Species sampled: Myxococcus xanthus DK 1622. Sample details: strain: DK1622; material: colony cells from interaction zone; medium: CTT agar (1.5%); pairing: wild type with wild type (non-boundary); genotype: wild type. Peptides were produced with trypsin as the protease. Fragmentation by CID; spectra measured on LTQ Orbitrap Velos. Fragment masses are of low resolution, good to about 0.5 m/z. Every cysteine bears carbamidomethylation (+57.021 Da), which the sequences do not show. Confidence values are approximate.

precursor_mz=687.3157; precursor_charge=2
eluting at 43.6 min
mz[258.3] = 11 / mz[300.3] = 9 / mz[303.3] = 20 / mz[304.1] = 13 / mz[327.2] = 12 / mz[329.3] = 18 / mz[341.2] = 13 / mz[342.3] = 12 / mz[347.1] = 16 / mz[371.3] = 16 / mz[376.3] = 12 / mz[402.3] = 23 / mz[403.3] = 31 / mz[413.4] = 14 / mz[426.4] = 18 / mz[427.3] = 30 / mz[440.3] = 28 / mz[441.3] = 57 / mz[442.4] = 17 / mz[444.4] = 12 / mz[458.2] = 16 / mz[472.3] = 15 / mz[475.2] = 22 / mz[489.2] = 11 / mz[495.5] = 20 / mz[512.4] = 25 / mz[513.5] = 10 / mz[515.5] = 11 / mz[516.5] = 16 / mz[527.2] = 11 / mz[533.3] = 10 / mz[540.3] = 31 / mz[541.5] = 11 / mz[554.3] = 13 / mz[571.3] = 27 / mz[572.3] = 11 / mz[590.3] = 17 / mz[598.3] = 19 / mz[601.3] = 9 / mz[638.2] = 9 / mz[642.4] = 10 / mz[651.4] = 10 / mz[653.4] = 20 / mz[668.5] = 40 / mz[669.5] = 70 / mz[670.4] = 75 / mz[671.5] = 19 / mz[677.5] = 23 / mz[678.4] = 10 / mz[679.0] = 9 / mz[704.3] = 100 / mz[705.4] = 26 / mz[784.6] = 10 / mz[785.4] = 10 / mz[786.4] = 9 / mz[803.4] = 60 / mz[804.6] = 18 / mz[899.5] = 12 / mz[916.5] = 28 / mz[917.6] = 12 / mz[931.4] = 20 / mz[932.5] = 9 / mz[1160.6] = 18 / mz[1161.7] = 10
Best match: VNDELVNDQGDR
Estimated confidence: firm, 99%
Elemental formula: C54H88N18O24
Calculated mass: 1372.6219 Da
Mass error: -3.7 ppm
Intensity explained: 40%
Bonds covered: 7 of 11
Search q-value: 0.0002
Source protein: Phosphate-selective porin O and P (MXAN_0562, Q1DEU2)
Annotated peaks:
mz[258.3] = 11 ? / mz[300.3] = 9 ? / mz[303.3] = 20 ? / mz[304.1] = 13 ? / mz[327.2] = 12 ? / mz[329.3] = 18 ? / mz[341.2] = 13 ? / mz[342.3] = 12 ? / mz[347.1] = 16 y3+ / mz[371.3] = 16 ? / mz[376.3] = 12 ? / mz[402.3] = 23 y7++ / mz[403.3] = 31 ? / mz[413.4] = 14 ? / mz[426.4] = 18 ? / mz[427.3] = 30 ? / mz[440.3] = 28 ? / mz[441.3] = 57 ? / mz[442.4] = 17 ? / mz[444.4] = 12 ? / mz[458.2] = 16 b4+ / mz[472.3] = 15 ? / mz[475.2] = 22 y4+ / mz[489.2] = 11 ? / mz[495.5] = 20 ? / mz[512.4] = 25 ? / mz[513.5] = 10 ? / mz[515.5] = 11 ? / mz[516.5] = 16 ? / mz[527.2] = 11 ? / mz[533.3] = 10 ? / mz[540.3] = 31 ? / mz[541.5] = 11 ? / mz[554.3] = 13 b5-NH3+ / mz[571.3] = 27 b5+ / mz[572.3] = 11 ? / mz[590.3] = 17 y5+ / mz[598.3] = 19 ? / mz[601.3] = 9 ? / mz[638.2] = 9 ? / mz[642.4] = 10 ? / mz[651.4] = 10 ? / mz[653.4] = 20 b6-NH3+ / mz[668.5] = 40 ? / mz[669.5] = 70 ? / mz[670.4] = 75 b6+ / mz[671.5] = 19 b6+ isotope / mz[677.5] = 23 ? / mz[678.4] = 10 ? / mz[679.0] = 9 ? / mz[704.3] = 100 y6+ / mz[705.4] = 26 y6+ isotope / mz[784.6] = 10 ? / mz[785.4] = 10 ? / mz[786.4] = 9 ? / mz[803.4] = 60 y7+ / mz[804.6] = 18 y7+ isotope / mz[899.5] = 12 b8+ / mz[916.5] = 28 y8+ / mz[917.6] = 12 y8+ isotope / mz[931.4] = 20 ? / mz[932.5] = 9 ? / mz[1160.6] = 18 y10+ / mz[1161.7] = 10 y10+ isotope